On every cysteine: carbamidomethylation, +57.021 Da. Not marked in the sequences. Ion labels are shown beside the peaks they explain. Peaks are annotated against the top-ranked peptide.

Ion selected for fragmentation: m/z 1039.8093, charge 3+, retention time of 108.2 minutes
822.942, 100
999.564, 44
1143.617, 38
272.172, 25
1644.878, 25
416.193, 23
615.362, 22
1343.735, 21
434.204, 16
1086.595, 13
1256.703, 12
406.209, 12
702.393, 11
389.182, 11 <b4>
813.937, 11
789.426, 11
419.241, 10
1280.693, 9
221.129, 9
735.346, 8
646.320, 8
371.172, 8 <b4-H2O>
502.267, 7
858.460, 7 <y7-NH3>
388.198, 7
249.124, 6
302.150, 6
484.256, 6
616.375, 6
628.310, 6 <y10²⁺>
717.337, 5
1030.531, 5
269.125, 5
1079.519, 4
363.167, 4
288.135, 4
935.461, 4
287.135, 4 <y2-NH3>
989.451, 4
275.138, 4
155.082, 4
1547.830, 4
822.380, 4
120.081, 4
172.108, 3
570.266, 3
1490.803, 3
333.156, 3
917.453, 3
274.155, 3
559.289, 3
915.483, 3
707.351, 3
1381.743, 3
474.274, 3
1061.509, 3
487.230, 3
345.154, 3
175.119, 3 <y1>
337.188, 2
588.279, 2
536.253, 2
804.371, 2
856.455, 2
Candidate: MSLGCVSGCLCPPGMVRHENKCVALER (long shot, 25%) / FSTFDRDQDLFVQNCAALSSGAFW(+31.99)FR (long shot, 20%) / none of these (toss-up, 55%)
The evidence is split between these peptides.
Measured neutral mass: 3116.406 Da

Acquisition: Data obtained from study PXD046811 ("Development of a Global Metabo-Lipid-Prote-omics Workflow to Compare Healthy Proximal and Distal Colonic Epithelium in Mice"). Sample source (organism): Mus musculus. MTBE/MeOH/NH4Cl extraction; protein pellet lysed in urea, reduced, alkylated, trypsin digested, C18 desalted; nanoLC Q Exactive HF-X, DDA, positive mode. The sample: genotype: wild type; health: healthy. The enzyme used for digestion was trypsin. Data were collected with HCD fragmentation on Q Exactive HF-X.